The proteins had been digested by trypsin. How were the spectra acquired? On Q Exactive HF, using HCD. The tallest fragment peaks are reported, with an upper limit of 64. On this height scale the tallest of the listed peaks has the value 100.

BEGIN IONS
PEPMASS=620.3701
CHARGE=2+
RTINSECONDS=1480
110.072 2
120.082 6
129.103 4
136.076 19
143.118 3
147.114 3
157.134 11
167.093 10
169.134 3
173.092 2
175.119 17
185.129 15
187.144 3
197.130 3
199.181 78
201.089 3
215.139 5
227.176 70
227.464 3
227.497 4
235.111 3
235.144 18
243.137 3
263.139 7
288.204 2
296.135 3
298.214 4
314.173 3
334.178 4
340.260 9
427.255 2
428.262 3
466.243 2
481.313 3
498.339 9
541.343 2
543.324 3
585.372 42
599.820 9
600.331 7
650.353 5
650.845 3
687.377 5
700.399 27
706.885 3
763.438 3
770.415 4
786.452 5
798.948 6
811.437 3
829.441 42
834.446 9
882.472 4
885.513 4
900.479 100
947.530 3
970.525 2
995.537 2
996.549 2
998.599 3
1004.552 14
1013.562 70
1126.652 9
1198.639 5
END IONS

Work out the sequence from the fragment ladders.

Precursor at m/z 620.3701 and 2+, hence neutral mass 1238.726 Da.

y series read C-terminus first; origin at water plus a proton (19.018):
y1 175.119: +156.101 = R
y2 288.204: +113.085 = L/I
y4 498.339: +210.135 = a mass that would fit L/I + P
y5 585.372: +87.033 = S
y6 700.399: +115.027 = D
y7 829.441: +129.042 = E
y8 900.479: +71.038 = A
y9 1013.562: +113.083 = L/I
y10 1126.652: +113.090 = L/I
Gap from the last y ion to MH+: 113.08 = L/I

b series (read from the N-terminus; start 1.007, a proton):
b2 227.176: +226.169 = tentatively L/I + L/I
b3 340.260: +113.084 = L/I

These steps get as far as LLLAEDS<gap 210.135>LR, leaving the gaps open. Mass does not tell L from I, so L stands for either.

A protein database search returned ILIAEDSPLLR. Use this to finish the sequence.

210.135 Da is PL, whose residues add up to 210.137.
Calculated mass 1238.723 Da; observed 1238.726 Da.

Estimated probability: 99%
Marked peaks:
175.119,y1+
288.204,y2+
498.339,y4+
585.372,y5+
700.399,y6+
829.441,y7+
900.479,y8+
1013.562,y9+
1126.652,y10+
227.176,b2+
340.260,b3+
481.313,y4-NH3+
811.437,y7-H2O+
882.472,y8-H2O+
199.181,a2+
157.134,internal IA-CO
173.092,internal AE-CO
185.129,internal IA
201.089,internal AE
298.214,internal LIA
314.173,internal IAE
427.255,internal LIAE